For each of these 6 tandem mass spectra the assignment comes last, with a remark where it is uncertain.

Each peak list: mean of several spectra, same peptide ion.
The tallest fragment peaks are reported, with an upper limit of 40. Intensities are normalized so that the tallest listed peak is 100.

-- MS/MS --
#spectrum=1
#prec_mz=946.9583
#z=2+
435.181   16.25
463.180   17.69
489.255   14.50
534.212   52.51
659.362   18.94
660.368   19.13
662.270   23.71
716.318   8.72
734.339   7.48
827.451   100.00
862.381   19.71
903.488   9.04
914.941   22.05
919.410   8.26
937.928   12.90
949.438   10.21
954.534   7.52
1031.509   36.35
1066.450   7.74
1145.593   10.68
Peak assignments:
435.181 → a(4)
463.180 → b(4)
489.255 → y(5)
534.212 → b(5)
659.362 → y(7)
662.270 → b(6)
827.451 → y(9)
862.381 → b(8)
914.941 → parent-CH4SO^2
919.410 → b(9)
937.928 → parent-H2O^2
1031.509 → y(11)
1066.450 → b(10)
Assignment: M(ox)SDLAQSLGM(ox)PAGLGDGLK (90%)
Matched intensity: 83%
Backbone bonds with an ion: 8 of 18

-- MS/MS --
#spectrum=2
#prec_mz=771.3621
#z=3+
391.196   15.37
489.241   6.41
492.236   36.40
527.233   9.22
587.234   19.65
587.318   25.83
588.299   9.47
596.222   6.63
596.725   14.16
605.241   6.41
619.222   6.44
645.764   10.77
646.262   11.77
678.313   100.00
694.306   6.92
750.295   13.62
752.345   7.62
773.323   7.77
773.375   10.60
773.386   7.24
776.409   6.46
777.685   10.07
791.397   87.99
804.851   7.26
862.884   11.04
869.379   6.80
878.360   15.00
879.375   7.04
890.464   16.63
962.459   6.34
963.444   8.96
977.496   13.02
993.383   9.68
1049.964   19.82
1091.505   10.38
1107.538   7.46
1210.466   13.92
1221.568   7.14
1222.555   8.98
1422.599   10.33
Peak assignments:
391.196 → y(3)
492.236 → y(4)
588.299 → b(5)
619.222 → internal-PDYQD
678.313 → y(5)
773.386 → y(6)-H2O
791.397 → y(6)
862.884 → y(14)^2
890.464 → y(7)
963.444 → b(8)
977.496 → y(8)
1091.505 → b(9)
1221.568 → y(10)
1222.555 → y(10) M+1
1422.599 → b(12)
Assignment: LVPYN(deam)PDYQDESVLWTESR (90%); alternatively LVPYNPDYQ(deam)DESVLWTESR (5%)
Positional isomers that this scan does not fully resolve.
Matched intensity: 57%
Backbone bonds with an ion: 9 of 18

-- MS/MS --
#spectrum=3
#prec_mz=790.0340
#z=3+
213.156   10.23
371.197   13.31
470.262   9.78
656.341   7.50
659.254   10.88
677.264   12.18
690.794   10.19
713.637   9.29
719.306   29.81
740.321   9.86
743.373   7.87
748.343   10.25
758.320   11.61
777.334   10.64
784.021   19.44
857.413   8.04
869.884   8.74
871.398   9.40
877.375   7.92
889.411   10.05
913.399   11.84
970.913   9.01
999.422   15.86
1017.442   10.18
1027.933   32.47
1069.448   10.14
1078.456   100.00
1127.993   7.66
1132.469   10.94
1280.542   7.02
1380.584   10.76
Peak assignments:
213.156 → b(2)
371.197 → y(3)
470.262 → y(4)
656.341 → y(5)
690.794 → y(11)^2
719.306 → y(20)^3
740.321 → y(12)^2
743.373 → y(6)
784.021 → parent-H2O^3
857.413 → y(7)
869.884 → y(15)^2
871.398 → b(10)-H2O
889.411 → b(10)
913.399 → y(16)^2
970.913 → y(17)^2
999.422 → y(18)^2
1017.442 → y(8)
1027.933 → y(19)^2
1069.448 → y(20)-H2O^2
1078.456 → y(20)^2
1127.993 → y(21)^2
1132.469 → y(9)
1380.584 → y(11)
Assignment: LVTGGDSSTAVTFDC(cam)NSWVHSK (99%)
Matched intensity: 82%
Backbone bonds with an ion: 16 of 21

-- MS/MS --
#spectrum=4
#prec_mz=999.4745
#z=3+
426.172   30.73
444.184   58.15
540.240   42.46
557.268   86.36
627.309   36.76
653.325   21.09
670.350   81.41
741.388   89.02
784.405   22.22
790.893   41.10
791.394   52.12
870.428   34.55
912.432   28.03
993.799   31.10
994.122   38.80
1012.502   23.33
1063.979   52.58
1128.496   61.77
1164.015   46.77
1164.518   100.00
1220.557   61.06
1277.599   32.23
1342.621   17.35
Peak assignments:
426.172 → b(4)-H2O
444.184 → b(4)
540.240 → b(5)-NH3
557.268 → b(5)
627.309 → y(5)
653.325 → b(6)-NH3
670.350 → b(6)
741.388 → b(7)
790.893 → y(15)^2
791.394 → y(15)^2 M+1
870.428 → b(8)
912.432 → y(17)^2
1012.502 → y(9)
1063.979 → y(20)^2
1128.496 → y(21)^2
1164.015 → y(22)^2
1164.518 → y(22)^2 M+1
1220.557 → y(23)^2
1342.621 → y(25)^2
Assignment: NPTMILAEN(deam)GMDQPGDVSITQGVHDTVR (85%)
Matched intensity: 89%
Backbone bonds with an ion: 10 of 27

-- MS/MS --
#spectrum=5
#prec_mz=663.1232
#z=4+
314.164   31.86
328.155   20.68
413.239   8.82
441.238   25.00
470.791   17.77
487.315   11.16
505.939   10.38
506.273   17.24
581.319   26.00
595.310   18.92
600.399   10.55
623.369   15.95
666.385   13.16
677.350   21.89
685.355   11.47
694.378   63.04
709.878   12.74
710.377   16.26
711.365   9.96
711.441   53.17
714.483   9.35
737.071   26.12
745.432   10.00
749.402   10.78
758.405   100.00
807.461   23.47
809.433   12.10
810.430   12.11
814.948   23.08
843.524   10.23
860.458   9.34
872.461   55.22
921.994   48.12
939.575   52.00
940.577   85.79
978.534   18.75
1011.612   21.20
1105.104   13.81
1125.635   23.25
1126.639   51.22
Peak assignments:
328.155 → b(3)
413.239 → a(4)
441.238 → b(4)
505.939 → y(13)^3
506.273 → y(13)^3 M+1
581.319 → y(21)^4
595.310 → b(6)
666.385 → a(7)
677.350 → b(7)-NH3
694.378 → b(7)
709.878 → y(12)^2
710.377 → y(12)^2 M+1
737.071 → y(20)^3
745.432 → y(6)
749.402 → y(13)-H2O^2
758.405 → y(13)^2
807.461 → b(8)
814.948 → y(14)^2
860.458 → y(7)
872.461 → y(15)^2
921.994 → y(16)^2
978.534 → y(17)^2
1105.104 → y(20)^2
Assignment: NVNLPGVIVDLPTLTDKDKEDILK (90%)
Matched intensity: 57%
Backbone bonds with an ion: 11 of 23

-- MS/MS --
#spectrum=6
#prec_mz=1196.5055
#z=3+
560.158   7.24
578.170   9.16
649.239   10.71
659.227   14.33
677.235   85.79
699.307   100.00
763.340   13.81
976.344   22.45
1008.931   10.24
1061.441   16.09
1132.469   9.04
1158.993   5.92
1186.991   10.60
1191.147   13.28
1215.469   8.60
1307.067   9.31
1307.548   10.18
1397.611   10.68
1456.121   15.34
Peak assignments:
560.158 → b(5)-H2O
578.170 → b(5)
649.239 → a(6)
659.227 → b(6)-H2O
677.235 → b(6)
699.307 → y(14)^2
763.340 → y(15)^2
976.344 → b(9)
1061.441 → y(10)
1132.469 → y(11)
1186.991 → y(23)^2
1215.469 → b(12)
1397.611 → y(14)
1456.121 → y(29)^2
Assignment: MDTDDVPSDPAAGSDVTMQEQPPAAGNGAQDNEEK (60%)

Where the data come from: The biological source of the sample is Zea mays. Fragmentation = CID.